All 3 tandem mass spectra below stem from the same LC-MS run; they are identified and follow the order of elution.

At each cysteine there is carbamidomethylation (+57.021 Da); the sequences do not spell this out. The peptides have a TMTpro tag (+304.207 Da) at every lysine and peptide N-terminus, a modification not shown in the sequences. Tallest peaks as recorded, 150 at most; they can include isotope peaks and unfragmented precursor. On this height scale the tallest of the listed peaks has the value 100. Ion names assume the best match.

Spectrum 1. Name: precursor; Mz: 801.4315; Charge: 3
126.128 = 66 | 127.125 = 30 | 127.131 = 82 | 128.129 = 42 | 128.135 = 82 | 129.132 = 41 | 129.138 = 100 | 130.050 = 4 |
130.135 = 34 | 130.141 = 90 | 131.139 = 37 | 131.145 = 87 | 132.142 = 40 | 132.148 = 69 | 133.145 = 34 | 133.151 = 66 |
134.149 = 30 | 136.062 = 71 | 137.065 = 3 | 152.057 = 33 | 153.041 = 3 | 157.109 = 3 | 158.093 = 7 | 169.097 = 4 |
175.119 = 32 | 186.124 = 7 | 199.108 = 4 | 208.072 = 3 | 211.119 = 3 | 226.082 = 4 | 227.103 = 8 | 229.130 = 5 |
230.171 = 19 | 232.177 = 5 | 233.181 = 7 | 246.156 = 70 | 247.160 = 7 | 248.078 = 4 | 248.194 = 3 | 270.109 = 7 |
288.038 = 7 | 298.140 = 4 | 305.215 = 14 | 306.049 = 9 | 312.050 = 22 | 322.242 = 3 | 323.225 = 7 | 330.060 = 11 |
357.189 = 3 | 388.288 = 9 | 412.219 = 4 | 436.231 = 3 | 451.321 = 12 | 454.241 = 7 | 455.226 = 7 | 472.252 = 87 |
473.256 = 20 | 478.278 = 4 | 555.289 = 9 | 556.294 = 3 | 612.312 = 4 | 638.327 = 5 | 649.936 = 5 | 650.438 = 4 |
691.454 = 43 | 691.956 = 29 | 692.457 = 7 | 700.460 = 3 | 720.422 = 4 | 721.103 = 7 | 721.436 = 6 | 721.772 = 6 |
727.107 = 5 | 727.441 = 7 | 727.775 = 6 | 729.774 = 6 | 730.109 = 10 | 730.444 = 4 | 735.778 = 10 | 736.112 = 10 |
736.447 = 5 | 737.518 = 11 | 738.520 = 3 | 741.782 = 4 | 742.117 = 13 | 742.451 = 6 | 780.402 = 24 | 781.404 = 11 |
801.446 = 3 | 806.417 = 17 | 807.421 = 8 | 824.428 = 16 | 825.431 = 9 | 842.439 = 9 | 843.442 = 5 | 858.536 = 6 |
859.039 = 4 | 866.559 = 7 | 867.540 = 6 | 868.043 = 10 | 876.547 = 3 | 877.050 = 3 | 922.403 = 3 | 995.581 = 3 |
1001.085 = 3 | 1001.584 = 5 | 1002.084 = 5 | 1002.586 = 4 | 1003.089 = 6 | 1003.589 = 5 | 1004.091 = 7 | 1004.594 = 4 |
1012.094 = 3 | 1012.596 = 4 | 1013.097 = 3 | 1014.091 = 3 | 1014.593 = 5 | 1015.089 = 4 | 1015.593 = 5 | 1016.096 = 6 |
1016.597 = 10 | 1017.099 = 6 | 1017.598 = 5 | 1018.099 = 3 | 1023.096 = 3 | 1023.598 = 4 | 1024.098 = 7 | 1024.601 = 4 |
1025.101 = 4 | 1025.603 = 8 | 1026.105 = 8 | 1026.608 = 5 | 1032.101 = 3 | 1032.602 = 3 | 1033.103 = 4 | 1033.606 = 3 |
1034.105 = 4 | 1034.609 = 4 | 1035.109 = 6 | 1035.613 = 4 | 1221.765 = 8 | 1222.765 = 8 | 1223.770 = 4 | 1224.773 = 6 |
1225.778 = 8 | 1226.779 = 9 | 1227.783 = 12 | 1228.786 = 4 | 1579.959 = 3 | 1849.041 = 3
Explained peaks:
mz,ion
175.119,y(1)
246.156,y(2)
472.252,y(4)
922.403,y(8)
737.518,b(1)
866.559,b(2)
649.936,b(3)²⁺
157.109,y(1)-H2O
158.093,y(1)-NH3
229.130,y(2)-NH3
357.189,y(3)-H2O
454.241,y(4)-H2O
455.226,y(4)-NH3
555.289,y(5)-H3PO4
824.428,y(8)-H3PO4
691.454,b(4)-H3PO4²⁺
298.140,PEA internal
305.215,whole tag
126.128,tag reporter
127.125,tag reporter
127.131,tag reporter
128.129,tag reporter
128.135,tag reporter
129.132,tag reporter
129.138,tag reporter
130.135,tag reporter
130.141,tag reporter
131.139,tag reporter
131.145,tag reporter
132.142,tag reporter
132.148,tag reporter
133.145,tag reporter
133.151,tag reporter
134.149,tag reporter
247.160,y(2) M+1
473.256,y(4) M+1
556.294,y(5)-H3PO4 M+1
650.438,b(3)²⁺ M+1
691.956,b(4)-H3PO4²⁺ M+1
692.457,b(4)-H3PO4²⁺ M+2
738.520,b(1) M+1
825.431,y(8)-H3PO4 M+1
Proposed sequence: KEKT[+79.9663]PATT[+79.9663]PEAR via the M+1 peak
Assignment confidence: fairly high, 90%
Protein match: THO complex subunit 2 (Thoc2, B1AZI6); Taxon: Mus musculus; Neutral mass: 2401.273 Da (M+1 peak)

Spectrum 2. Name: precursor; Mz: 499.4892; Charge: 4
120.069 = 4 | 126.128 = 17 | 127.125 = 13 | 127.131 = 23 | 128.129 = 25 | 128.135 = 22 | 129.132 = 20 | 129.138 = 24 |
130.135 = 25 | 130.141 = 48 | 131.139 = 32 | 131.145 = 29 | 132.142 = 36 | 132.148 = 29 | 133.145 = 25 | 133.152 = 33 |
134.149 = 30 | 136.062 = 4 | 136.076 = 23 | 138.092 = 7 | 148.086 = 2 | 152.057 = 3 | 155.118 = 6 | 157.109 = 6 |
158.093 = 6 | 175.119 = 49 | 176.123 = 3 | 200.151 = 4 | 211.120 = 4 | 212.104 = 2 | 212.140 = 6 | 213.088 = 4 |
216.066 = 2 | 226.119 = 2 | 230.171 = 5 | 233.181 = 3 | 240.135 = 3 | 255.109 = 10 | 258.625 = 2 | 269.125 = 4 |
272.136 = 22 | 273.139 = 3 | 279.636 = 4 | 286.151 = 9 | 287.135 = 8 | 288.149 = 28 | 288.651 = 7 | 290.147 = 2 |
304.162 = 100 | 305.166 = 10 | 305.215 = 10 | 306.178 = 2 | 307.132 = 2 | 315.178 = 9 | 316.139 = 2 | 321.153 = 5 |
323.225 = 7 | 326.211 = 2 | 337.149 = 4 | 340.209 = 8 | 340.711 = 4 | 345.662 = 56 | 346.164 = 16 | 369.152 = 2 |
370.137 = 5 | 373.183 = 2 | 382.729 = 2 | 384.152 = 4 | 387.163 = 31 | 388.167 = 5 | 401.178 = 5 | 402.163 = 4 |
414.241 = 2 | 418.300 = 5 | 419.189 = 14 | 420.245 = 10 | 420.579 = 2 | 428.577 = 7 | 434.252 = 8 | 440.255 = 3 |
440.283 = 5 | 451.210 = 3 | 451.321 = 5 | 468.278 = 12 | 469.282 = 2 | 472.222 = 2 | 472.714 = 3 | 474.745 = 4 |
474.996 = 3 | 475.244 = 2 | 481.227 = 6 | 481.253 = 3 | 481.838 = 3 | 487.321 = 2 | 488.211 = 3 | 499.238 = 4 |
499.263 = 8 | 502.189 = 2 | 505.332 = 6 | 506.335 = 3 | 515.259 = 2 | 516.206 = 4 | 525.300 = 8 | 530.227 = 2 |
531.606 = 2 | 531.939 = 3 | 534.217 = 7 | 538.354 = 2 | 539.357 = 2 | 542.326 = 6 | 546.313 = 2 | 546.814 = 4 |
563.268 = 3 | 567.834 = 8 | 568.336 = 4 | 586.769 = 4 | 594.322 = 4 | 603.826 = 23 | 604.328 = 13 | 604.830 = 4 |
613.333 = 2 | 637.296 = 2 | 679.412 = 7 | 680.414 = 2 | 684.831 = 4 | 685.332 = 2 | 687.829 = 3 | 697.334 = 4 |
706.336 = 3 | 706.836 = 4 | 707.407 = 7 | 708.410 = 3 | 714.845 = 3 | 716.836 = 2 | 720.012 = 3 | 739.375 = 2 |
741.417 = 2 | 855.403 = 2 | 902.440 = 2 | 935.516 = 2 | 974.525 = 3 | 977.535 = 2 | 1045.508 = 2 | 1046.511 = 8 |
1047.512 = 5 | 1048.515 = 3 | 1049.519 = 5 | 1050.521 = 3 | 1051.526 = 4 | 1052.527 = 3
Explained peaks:
mz,ion
175.119,y(1)
304.162,y(2)
419.189,y(3)
288.149,y(4)²⁺
345.662,y(5)²⁺
481.227,y(7)²⁺
321.153,y(7)³⁺
468.278,b(1)
525.300,b(2)
157.109,y(1)-H2O
158.093,y(1)-NH3
286.151,y(2)-H2O
287.135,y(2)-NH3
401.178,y(3)-H2O
402.163,y(3)-NH3
279.636,y(4)-NH3²⁺
337.149,y(5)-NH3²⁺
472.222,y(7)-H2O²⁺
472.714,y(7)-NH3²⁺
530.227,y(8)-NH3²⁺
586.769,y(9)-NH3²⁺
714.845,y(12)-H3PO4²⁺
594.322,b(3)-H3PO4
707.407,b(4)-H3PO4
935.516,b(6)-H3PO4
546.313,b(7)-H3PO4²⁺
603.826,b(8)-H3PO4²⁺
440.283,a(1)
474.745,p-H3PO4⁴⁺
499.238,p⁴⁺
272.136,DR internal
387.163,DRD internal
502.189,DRDD internal
516.206,DRDE internal
136.076,imm(Y)
305.215,whole tag
126.128,tag reporter
127.125,tag reporter
127.131,tag reporter
128.129,tag reporter
128.135,tag reporter
129.132,tag reporter
129.138,tag reporter
130.135,tag reporter
130.141,tag reporter
131.139,tag reporter
131.145,tag reporter
132.142,tag reporter
132.148,tag reporter
133.145,tag reporter
133.152,tag reporter
134.149,tag reporter
176.123,y(1) M+1
273.139,DR internal M+1
288.651,y(4)²⁺ M+1
305.166,y(2) M+1
346.164,y(5)²⁺ M+1
388.167,DRD internal M+1
469.282,b(1) M+1
474.996,p-H3PO4⁴⁺ M+1
475.244,p-H3PO4⁴⁺ M+2
546.814,b(7)-H3PO4²⁺ M+1
604.328,b(8)-H3PO4²⁺ M+1
604.830,b(8)-H3PO4²⁺ M+2
708.410,b(4)-H3PO4 M+1
Proposed sequence: YGS[+79.9663]IIDRDDRDER via the M+1 peak
Assignment confidence: high, 99%
Protein match: RNA-binding protein 5 (Rbm5, Q91YE7); Taxon: Mus musculus; Neutral mass: 1993.928 Da (M+1 peak)

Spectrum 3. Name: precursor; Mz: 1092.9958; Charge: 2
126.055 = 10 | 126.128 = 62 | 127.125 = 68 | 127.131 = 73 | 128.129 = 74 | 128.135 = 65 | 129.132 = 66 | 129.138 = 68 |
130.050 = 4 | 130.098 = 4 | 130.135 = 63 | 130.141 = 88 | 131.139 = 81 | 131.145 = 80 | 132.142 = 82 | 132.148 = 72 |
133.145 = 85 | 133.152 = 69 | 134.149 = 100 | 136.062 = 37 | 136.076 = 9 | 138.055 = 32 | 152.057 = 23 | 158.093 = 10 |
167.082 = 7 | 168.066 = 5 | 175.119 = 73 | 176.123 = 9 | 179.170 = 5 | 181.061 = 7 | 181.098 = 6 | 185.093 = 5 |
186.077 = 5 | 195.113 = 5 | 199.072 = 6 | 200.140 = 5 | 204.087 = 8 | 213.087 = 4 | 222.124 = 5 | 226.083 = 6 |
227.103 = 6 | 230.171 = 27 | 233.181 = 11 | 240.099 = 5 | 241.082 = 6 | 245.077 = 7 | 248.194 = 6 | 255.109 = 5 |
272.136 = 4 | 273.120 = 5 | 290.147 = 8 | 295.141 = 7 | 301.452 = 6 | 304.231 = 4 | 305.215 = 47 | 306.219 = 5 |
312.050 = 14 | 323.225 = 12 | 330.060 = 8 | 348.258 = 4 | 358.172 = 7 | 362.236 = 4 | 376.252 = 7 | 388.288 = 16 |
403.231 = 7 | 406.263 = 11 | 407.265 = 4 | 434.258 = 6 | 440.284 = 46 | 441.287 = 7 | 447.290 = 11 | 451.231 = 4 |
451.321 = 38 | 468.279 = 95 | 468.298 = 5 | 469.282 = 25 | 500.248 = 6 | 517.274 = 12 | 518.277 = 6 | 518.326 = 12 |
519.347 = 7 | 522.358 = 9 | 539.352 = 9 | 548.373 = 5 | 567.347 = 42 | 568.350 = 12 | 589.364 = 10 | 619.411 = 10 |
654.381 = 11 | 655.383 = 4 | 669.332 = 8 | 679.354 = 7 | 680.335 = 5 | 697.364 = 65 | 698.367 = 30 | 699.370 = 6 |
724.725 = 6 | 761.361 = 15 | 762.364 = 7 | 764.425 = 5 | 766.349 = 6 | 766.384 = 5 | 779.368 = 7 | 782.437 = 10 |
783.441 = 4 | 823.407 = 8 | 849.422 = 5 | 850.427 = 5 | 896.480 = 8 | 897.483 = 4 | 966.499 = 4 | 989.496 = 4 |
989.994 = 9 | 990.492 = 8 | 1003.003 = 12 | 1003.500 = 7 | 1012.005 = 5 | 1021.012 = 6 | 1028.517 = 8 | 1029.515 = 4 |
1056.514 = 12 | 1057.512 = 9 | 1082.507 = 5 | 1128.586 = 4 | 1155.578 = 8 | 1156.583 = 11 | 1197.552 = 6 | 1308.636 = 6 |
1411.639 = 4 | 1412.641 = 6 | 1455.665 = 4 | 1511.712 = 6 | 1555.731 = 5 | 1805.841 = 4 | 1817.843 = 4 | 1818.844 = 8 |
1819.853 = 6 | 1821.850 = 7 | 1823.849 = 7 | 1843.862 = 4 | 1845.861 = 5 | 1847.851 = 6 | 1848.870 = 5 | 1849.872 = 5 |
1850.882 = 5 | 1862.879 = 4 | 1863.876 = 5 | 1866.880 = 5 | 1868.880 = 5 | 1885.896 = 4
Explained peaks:
mz,ion
175.119,y(1)
290.147,y(2)
403.231,y(3)
517.274,y(4)
761.361,y(6)
468.279,b(1)
567.347,b(2)
654.381,b(3)
782.437,b(4)
896.480,b(5)
1056.514,b(6)
1155.578,b(7)
158.093,y(1)-NH3
272.136,y(2)-H2O
273.120,y(2)-NH3
500.248,y(4)-NH3
697.364,y(6)-CH4SO
764.425,b(4)-H2O
440.284,a(1)
539.352,a(2)
1028.517,a(6)
136.076,imm(Y)
305.215,whole tag
126.128,tag reporter
127.125,tag reporter
127.131,tag reporter
128.129,tag reporter
128.135,tag reporter
129.132,tag reporter
129.138,tag reporter
130.135,tag reporter
130.141,tag reporter
131.139,tag reporter
131.145,tag reporter
132.142,tag reporter
132.148,tag reporter
133.145,tag reporter
133.152,tag reporter
134.149,tag reporter
176.123,y(1) M+1
306.219,whole tag M+1
441.287,a(1) M+1
469.282,b(1) M+1
518.277,y(4) M+1
568.350,b(2) M+1
655.383,b(3) M+1
698.367,y(6)-CH4SO M+1
699.370,y(6)-CH4SO M+2
762.364,y(6) M+1
783.441,b(4) M+1
897.483,b(5) M+1
1029.515,a(6) M+1
1057.512,b(6) M+1
1156.583,b(7) M+1
Proposed sequence: YVSQNCVTS[+79.9663]PM[+15.9949]NIDR via the M+1 peak
Assignment confidence: fairly high, 90%
Lower-ranked matches: YVSQNCVT[+79.9663]SPM[+15.9949]NIDR via the M+1 peak, very low, 10%
Protein match: Histone-lysine N-methyltransferase EHMT1 (Ehmt1, Q5DW34); Taxon: Mus musculus; Neutral mass: 2183.977 Da (M+1 peak)

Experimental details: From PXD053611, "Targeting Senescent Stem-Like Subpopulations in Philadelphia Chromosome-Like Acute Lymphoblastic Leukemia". Organism(s): Mus musculus. Experimental condition: run type: fraction series; material: leukemia cells from xenograft; health: CRLF2-rearranged Ph-like B-cell acute lymphoblastic leukemia; treatment: ruxolitinib in vivo; extract: TiO2 phosphopeptide enrichment; mixed channels: ruxolitinib 0, 3, 7, 28, 56 days in two xenograft models; fraction: 3. The peptides result from digestion with trypsin. Note that the data were acquired on Q Exactive HF with HCD fragmentation.